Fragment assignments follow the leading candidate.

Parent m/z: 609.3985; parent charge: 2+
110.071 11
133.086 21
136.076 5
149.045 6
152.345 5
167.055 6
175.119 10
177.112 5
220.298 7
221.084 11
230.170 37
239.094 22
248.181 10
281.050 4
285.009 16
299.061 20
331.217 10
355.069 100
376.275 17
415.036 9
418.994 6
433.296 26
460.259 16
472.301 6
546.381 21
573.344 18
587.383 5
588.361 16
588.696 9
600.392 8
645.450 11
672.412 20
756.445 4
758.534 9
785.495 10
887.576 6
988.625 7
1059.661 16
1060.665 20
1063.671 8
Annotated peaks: 376.275 = y1, 433.296 = y2, 546.381 = y3, 645.450 = y4, 758.534 = y5, 887.576 = y6, 331.217 = b1, 460.259 = b2, 573.344 = b3, 672.412 = b4, 785.495 = b5, 600.392 = precursor-18^2, 230.170 = tag ion
Proposed sequence: [TMT6plex]-TELVLGK[TMT6plex], 0.99
Mods: a TMT 6/10/11-plex tag on the N-terminus and a TMT 6/10/11-plex tag on K7; Mass error: +2.3 ppm; Cleavages seen: 6 of 6; Protein's organism: Oceanidesulfovibrio marinus; Residues the ladder does not order: none

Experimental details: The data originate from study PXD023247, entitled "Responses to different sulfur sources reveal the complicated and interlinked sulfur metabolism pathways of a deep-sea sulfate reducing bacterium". Sample: Oceanidesulfovibrio marinus. The sample: run type: fraction series; strain: CS1; material: cells. Enzymatic digestion was performed using trypsin. Run on Q Exactive Plus, fragmented with HCD.